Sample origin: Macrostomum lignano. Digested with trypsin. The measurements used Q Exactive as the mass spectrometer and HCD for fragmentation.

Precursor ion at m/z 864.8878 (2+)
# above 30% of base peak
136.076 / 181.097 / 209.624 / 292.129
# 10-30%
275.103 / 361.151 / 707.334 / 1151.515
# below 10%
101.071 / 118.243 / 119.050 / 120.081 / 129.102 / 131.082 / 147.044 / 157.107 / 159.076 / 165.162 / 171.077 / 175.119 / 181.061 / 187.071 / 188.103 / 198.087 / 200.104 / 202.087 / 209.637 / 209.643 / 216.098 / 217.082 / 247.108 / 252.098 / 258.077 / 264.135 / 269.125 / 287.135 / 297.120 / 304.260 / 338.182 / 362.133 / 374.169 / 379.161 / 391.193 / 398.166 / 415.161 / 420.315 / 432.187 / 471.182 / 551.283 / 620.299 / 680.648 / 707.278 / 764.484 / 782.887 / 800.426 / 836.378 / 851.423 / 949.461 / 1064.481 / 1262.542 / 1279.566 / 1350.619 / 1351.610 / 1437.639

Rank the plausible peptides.
YQSAQSDLESTQRES, probability 0.99

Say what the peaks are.
  391.193 y3
  620.299 y5
  707.334 y6
  836.378 y7
  949.461 y8
  1064.481 y9
  1151.515 y10
  1279.566 y11
  1350.619 y12
  1437.639 y13
  292.129 b2
  379.161 b3
  217.082 y2-18
  374.169 y3-17
  1262.542 y11-17
  275.103 b2-17
  361.151 b3-18
  362.133 b3-17
  432.187 b4-18
  264.135 a2
  131.082 int(SA-28)
  159.076 int(SA)
  188.103 int(QS-28)
  198.087 int(QS-18)
  200.104 int(AQ)
  216.098 int(QS)
  269.125 int(QSA-18)
  287.135 int(QSA)
  101.071 Q immonium
  136.076 Y immonium

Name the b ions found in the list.
b2 and b3.